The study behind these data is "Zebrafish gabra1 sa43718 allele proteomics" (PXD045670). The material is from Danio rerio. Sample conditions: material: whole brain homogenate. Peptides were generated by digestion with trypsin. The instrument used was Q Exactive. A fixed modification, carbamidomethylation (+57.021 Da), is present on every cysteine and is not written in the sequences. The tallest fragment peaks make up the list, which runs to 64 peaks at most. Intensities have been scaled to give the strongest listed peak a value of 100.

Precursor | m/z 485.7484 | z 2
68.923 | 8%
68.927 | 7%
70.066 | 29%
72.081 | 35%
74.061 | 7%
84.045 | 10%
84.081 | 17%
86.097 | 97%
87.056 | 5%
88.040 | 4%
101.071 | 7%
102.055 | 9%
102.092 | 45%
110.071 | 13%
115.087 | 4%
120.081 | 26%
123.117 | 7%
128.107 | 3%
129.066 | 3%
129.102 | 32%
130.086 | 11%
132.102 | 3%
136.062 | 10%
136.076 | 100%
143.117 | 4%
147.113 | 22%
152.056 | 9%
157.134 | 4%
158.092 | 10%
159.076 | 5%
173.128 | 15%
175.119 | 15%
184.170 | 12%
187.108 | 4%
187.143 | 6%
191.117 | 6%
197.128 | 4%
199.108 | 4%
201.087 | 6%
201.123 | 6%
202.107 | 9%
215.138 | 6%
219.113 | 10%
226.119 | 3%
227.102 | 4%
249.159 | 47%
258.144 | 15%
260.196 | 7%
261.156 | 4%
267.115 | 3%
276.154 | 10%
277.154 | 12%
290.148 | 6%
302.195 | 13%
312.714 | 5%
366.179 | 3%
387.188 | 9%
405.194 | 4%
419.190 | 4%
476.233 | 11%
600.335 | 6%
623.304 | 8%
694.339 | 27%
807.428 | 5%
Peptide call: YLAFAEEK, 0.99
Modified residues: none
Calculated monoisotopic mass: 969.4807 Da
Precursor error: +1.5 ppm
Bond coverage: 7 of 7
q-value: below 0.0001
Source protein: AT-rich interactive domain-containing protein 1A (arid1ab, A0A8M9PSC1)
Organism: Danio rerio
Measured neutral mass: 969.482 Da
What each peak is:
136.076 → Y immonium
86.097 → L/I immonium
249.159 → a2+
129.102 → y1-H2O+
694.339 → y6+
120.081 → F immonium
147.113 → y1+
84.081 → K-NH3 immonium
258.144 → y2-H2O+
277.154 → b2+
476.233 → y4+
130.086 → y1-NH3+
84.045 → E-H2O immonium
276.154 → y2+
219.113 → internal AF
102.055 → E immonium
387.188 → y3-H2O+
623.304 → y5+
290.148 → internal AFA
201.087 → internal AE
191.117 → internal AF-CO
807.428 → y7+
419.190 → internal AFAE
405.194 → y3+